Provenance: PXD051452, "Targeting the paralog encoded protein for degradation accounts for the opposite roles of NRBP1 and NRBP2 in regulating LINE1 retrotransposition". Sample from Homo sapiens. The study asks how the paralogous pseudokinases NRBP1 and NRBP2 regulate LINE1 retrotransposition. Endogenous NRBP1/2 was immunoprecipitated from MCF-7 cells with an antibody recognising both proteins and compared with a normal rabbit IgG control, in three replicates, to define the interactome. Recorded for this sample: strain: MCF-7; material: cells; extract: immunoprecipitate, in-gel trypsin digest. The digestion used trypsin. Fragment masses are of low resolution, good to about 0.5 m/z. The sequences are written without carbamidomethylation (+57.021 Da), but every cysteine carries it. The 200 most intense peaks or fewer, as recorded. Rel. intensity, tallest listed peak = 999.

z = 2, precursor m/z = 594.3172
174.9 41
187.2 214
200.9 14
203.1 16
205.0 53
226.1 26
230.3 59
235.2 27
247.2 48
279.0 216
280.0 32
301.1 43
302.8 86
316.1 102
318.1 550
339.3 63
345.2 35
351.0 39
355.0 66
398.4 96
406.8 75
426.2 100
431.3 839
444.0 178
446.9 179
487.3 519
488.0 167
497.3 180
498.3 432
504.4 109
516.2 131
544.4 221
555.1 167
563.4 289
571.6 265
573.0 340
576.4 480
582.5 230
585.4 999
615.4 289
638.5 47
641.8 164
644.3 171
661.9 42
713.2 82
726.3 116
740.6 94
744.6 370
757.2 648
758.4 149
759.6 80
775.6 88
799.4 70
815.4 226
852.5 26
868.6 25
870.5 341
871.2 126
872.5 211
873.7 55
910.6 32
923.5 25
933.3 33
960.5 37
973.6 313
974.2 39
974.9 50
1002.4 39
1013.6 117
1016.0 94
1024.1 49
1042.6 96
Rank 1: DVTGAEALLE(me)R (0.90)
Mods: methylation on E10
Elemental formula: C50H86N14O19
Calculated mass: 1186.6194 Da
Explained intensity: 56%
Protein: Spectrin alpha chain, non-erythrocytic 1 (SPTAN1, Q13813)
Residues: 1370-1380
Protein's organism: Homo sapiens
Neutral mass: 1186.620 Da
Peaks accounted for: 187.2 a2, 301.1 y2-17, 316.1 b3, 318.1 y2, 345.2 a4, 355.0 b4-18, 426.2 b5-18, 431.3 y3, 487.3 y9(2+), 544.4 y4, 573.0 b6, 585.4 parent-18(2+), 615.4 y5, 644.3 b7, 744.6 y6, 757.2 b8, 815.4 y7, 852.5 b9-18, 870.5 b9, 872.5 y8, 873.7 y8+i, 973.6 y9, 1013.6 b10